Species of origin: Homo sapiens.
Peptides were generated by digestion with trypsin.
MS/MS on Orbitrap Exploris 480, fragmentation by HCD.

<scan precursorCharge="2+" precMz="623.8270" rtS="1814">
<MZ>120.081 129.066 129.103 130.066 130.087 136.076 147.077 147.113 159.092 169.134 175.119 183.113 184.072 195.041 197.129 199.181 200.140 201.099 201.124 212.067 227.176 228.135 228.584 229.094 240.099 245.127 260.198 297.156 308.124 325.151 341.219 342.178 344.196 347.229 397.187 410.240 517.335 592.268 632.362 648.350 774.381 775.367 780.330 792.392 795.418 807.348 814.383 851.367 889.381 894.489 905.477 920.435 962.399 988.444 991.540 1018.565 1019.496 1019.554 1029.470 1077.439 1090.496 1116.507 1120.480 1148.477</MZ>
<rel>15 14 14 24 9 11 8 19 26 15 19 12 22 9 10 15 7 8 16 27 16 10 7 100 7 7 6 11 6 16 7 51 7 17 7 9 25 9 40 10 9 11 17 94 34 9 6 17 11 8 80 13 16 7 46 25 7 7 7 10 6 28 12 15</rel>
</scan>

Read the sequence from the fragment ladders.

Precursor m/z = 623.8270, charge = 2+, neutral mass = 1245.639 Da.

Beginning at water plus a proton (19.018), read the y ions from the C-terminus:
y1 147.113: +128.095 = K
y2 260.198: +113.085 = L/I
y3 347.229: +87.031 = S
y5 517.335: +170.106 = a gap that fits A + V, or G + L/I (order open)
y6 632.362: +115.027 = perhaps D
y7 792.392: +160.030 = C(+57.02)
y8 905.477: +113.085 = L/I
y9 1018.565: +113.088 = L/I
Interval from the last y ion to the full peptide (MH+): 228.08 = a gap that fits M + P, or N + N (order open)

b series, read from the N-terminus, starting from a proton (1.007):
b2 229.094: +228.087 = a gap that fits M + P, or N + N (order open)
b3 342.178: +113.084 = L/I

Sequence with mass gaps: {228.087}LLC(+57.02){115.027}{170.106}SLK. Read L as L or I.

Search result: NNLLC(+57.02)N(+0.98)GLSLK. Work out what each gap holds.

Gap 228.087 -> NN (228.086)
Gap 115.027 -> N(+0.98) (115.027)
Gap 170.106 -> GL (170.106)
The peptide's calculated mass is 1245.639 Da.

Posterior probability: 99%
Assigned peaks:
m/z 147.11: y1
m/z 260.20: y2
m/z 347.23: y3
m/z 517.34: y5
m/z 632.36: y6
m/z 792.39: y7
m/z 905.48: y8
m/z 1018.57: y9
m/z 229.09: b2
m/z 342.18: b3
m/z 129.10: y1-H2O
m/z 130.09: y1-NH3
m/z 774.38: y7-H2O
m/z 775.37: y7-NH3
m/z 212.07: b2-NH3
m/z 325.15: b3-NH3
m/z 201.10: a2
m/z 183.11: int. LS-H2O
m/z 199.18: int. LL-CO
m/z 200.14: int. NL-CO
m/z 201.12: int. LS
m/z 227.18: int. LL
m/z 228.14: int. NL
m/z 341.22: int. NLL